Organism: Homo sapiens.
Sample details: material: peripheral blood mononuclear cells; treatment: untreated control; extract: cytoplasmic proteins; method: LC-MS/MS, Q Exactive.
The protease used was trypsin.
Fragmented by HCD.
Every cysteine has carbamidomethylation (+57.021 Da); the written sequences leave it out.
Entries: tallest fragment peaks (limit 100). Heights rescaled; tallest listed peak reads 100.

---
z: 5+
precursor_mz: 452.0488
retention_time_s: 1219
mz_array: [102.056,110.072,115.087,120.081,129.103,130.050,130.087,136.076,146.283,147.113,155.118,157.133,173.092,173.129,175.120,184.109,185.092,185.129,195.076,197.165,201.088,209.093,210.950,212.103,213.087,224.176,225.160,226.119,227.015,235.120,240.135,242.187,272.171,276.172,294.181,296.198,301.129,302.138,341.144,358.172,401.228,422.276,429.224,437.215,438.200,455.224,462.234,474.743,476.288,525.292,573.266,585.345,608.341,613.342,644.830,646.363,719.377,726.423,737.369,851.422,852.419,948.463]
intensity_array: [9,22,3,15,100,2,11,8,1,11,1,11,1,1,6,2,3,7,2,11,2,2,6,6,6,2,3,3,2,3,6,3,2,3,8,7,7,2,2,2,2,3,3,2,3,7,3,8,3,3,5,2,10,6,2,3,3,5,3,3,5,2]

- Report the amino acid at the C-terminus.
  That is lysine (K).

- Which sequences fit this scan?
  1. KLALKYHPDKNPNEGEKFK - 0.99

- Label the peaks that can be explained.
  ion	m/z
imm. E	102.056
imm. H	110.072
imm. F	120.081
y(1)-H2O	129.103
y(1)-NH3	130.087
imm. Y	136.076
y(1)	147.113
b(2)-H2O	224.176
b(2)-NH3	225.160
b(2)	242.187
y(2)-H2O	276.172
y(2)	294.181
b(3)-NH3	296.198
int. PNE	341.144
int. DKN	358.172
y(3)	422.276
int. KYH	429.224
int. PDKN	455.224
int. GEKF	462.234
y(8)²⁺	474.743
b(8)²⁺	476.288
b(9)-NH3²⁺	525.292
y(5)	608.341
b(11)-NH3²⁺	646.363
y(6)-H2O	719.377
y(7)	851.422

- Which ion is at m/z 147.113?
  For m/z 147.113, the assignment is y(1): the last residue (K), charge 1+.

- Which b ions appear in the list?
  b2 and b8.